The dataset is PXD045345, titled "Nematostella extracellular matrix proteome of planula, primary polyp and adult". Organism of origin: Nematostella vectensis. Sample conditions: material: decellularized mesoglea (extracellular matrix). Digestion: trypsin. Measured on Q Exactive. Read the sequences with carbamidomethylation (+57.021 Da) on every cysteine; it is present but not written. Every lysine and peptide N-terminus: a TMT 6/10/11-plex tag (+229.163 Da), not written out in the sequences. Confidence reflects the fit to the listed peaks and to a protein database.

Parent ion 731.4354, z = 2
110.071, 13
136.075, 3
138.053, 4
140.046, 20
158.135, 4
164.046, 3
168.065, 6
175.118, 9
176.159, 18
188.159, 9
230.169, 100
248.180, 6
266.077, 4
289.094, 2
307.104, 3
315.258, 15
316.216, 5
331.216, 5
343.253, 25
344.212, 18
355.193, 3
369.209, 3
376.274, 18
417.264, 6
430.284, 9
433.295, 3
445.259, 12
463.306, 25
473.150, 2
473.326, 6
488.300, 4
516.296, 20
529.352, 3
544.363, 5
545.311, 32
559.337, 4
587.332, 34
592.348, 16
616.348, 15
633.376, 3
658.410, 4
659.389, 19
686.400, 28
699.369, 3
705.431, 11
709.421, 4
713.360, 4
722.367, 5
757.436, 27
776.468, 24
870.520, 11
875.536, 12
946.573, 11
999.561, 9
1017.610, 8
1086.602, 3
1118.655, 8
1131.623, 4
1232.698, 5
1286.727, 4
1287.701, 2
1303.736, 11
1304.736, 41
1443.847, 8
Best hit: NTAAVAIESK
Est. probability: 0.99
Mods: only the fixed ones; Error: -2.9 ppm; Matched intensity: 55%; Backbone bonds with an ion: 9 of 9; Source protein: VPS37 C-terminal domain-containing protein (NEMVEDRAFT_v1g247474, A7SUF4); Neutral mass: 1460.856 Da
Ion assignments: 230.17 -> whole tag, 316.22 -> a1+, 344.21 -> b1+, 376.27 -> y1+, 417.26 -> a2+, 445.26 -> b2+, 463.31 -> y2+, 488.30 -> a3+, 516.30 -> b3+, 559.34 -> a4+, 587.33 -> b4+, 592.35 -> y3+, 658.41 -> a5+, 686.40 -> b5+, 705.43 -> y4+, 757.44 -> b6+, 776.47 -> y5+, 870.52 -> b7+, 875.54 -> y6+, 946.57 -> y7+, 999.56 -> b8+, 1017.61 -> y8+, 1086.60 -> b9+, 1118.66 -> y9+